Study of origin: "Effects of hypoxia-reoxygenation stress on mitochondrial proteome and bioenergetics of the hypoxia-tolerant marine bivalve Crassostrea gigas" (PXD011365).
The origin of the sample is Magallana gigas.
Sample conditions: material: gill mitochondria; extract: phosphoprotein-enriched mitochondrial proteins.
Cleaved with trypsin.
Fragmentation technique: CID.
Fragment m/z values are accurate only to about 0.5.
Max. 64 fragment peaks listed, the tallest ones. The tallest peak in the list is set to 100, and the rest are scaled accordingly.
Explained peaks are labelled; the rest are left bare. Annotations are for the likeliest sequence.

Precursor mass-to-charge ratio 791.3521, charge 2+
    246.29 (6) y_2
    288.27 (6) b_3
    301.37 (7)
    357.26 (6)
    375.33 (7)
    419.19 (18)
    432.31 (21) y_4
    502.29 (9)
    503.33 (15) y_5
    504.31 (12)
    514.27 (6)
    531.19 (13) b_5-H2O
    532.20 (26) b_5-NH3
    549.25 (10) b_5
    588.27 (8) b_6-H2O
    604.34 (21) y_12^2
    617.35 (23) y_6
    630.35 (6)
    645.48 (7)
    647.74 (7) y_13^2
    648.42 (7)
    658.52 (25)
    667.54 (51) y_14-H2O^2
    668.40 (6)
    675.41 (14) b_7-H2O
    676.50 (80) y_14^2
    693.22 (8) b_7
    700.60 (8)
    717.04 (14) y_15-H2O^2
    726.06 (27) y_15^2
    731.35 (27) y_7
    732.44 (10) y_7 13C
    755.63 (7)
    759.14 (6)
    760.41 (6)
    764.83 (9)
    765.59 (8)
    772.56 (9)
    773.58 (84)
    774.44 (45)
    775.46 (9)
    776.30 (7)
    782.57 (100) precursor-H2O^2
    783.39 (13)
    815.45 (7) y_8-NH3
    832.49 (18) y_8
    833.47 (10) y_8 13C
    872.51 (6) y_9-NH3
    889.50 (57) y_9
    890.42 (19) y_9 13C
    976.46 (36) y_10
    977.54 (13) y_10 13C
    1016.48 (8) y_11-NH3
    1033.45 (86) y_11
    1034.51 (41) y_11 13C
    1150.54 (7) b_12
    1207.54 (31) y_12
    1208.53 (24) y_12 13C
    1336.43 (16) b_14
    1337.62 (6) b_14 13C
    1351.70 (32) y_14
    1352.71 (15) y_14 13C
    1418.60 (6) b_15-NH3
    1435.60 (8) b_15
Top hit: MVGSC(pam)GSGTNNAGEVK (confidence 0.90)
Explained intensity: 74% | Bonds covered: 14 of 15 | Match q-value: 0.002 | Order not shown by the fragments: G13-E14